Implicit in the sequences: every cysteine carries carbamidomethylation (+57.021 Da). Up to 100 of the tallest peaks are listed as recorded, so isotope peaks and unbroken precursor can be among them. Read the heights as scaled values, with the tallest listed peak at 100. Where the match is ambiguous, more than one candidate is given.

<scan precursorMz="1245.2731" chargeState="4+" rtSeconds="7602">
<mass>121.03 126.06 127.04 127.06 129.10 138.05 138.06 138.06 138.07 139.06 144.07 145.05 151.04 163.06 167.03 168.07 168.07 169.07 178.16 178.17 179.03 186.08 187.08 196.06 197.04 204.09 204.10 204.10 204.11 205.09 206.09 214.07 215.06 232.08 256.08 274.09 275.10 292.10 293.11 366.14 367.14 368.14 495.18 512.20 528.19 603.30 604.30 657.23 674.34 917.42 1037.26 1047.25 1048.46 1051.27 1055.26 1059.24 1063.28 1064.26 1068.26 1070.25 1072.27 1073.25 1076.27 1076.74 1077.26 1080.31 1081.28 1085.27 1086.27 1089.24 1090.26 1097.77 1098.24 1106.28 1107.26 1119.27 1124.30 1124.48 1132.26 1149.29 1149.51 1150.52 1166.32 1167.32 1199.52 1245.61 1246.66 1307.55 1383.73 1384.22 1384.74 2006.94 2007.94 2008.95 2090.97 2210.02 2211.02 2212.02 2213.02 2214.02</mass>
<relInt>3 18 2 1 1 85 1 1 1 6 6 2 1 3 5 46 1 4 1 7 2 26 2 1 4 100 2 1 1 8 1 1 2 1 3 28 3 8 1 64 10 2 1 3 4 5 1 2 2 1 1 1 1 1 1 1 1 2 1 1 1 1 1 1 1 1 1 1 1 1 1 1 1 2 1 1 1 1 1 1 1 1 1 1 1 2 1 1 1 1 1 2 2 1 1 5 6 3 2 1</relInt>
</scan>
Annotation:
- y(5), 603.30
- y(6), 674.34
- y(8), 917.42
- y(10), 1149.51
- y(1)-H2O, 129.10
- HexNAc fragment, 138.05
- HexNAc fragment, 144.07
- HexNAc-2H2O, 168.07
- HexNAc-H2O, 186.08
- HexNAc, 204.09
- HexHexNAc, 366.14
- HexHexNAcFuc, 512.20
- Hex2HexNAc, 528.19
- Y0, 2006.94
- Y1, 2210.02
- HexNAc-2H2O+i, 169.07
- HexNAc-H2O+i, 187.08
- HexHexNAc+i, 367.14
- HexHexNAc+2i, 368.14
- y(5)+i, 604.30
- y(10)+i, 1150.52
- Y0+i, 2007.94
- Y0+2i, 2008.95
- Y1+i, 2211.02
- Y1+2i, 2212.02
- Y1+3i, 2213.02
Ranked matches:
1) AVISMLNETMNEAPEETK with an N-glycan of about 2969 Da, composition not settled, taking the precursor as the M+2 isotope peak, 90%
Precursor neutral mass: 4977.063 Da

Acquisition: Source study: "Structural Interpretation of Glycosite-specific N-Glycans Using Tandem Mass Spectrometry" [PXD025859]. Digestion was done with trypsin. Precursors were fragmented using HCD; instrument: Orbitrap Fusion Lumos.